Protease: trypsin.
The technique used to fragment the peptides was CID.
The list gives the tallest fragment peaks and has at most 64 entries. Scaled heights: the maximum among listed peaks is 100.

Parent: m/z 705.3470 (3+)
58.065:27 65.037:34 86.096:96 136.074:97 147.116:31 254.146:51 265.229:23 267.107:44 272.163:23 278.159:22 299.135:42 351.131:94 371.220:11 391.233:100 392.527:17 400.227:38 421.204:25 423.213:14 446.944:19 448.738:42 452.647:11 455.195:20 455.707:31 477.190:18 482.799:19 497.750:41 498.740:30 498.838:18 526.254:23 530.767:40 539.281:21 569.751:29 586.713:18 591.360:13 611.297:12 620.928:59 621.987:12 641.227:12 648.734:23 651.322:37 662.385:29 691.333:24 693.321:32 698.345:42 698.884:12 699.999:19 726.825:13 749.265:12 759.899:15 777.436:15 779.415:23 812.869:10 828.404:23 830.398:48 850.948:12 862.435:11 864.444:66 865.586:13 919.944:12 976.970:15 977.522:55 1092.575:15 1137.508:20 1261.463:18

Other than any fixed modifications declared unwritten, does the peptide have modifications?
No, nothing to report.

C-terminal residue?
K = lysine.

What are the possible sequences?
YYKEHMGLDISDATVIMK (high, 99%)

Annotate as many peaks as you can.
L/I immonium 86.096
Y immonium 136.074
y1 147.116
y2 278.159
a2 299.135
y3 391.233
int. YKE 421.204
b7++ 455.195
y5 591.360
y6 662.385
b12++ 726.825
b14++ 812.869
y15++ 830.398
y8 864.444
y9 977.522
y10 1092.575
b9 1137.508